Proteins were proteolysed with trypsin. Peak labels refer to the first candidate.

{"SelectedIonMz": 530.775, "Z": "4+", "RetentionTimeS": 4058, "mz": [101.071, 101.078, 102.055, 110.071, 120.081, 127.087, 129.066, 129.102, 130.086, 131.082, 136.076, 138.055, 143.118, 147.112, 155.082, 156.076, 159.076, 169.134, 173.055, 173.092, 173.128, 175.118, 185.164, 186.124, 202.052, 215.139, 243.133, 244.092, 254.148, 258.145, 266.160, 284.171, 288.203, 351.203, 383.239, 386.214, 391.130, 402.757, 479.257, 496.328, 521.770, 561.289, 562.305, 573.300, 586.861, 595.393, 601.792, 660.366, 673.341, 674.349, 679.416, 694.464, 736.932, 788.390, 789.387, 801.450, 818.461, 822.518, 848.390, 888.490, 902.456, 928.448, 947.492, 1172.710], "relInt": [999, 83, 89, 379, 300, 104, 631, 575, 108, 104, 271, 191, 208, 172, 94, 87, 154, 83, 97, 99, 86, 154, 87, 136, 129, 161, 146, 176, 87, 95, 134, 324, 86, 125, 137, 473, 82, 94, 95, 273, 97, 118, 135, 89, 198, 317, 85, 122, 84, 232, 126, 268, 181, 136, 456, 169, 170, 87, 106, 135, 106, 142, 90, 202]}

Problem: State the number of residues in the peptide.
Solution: The peptide has 21 residues.

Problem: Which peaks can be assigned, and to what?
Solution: 147.11 y1, 284.17 y2, 383.24 y3, 496.33 y4, 595.39 y5, 694.46 y6, 822.52 y7, 1172.71 y11, 586.86 y11++, 679.42 y13++, 736.93 y14++, 801.45 y15++, 129.07 b2, 129.10 y1-H2O, 130.09 y1-NH3, 266.16 y2-H2O, 101.07 a2, 244.09 int. AGD, 254.15 int. GPV, 351.20 int. PGPV, 391.13 int. GDAM[Oxidation], 102.06 E immonium, 110.07 H immonium

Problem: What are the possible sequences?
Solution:
1. GAGDAM[Oxidation]EN[Deamidated]GKPGPVQVVLVHK: 0.98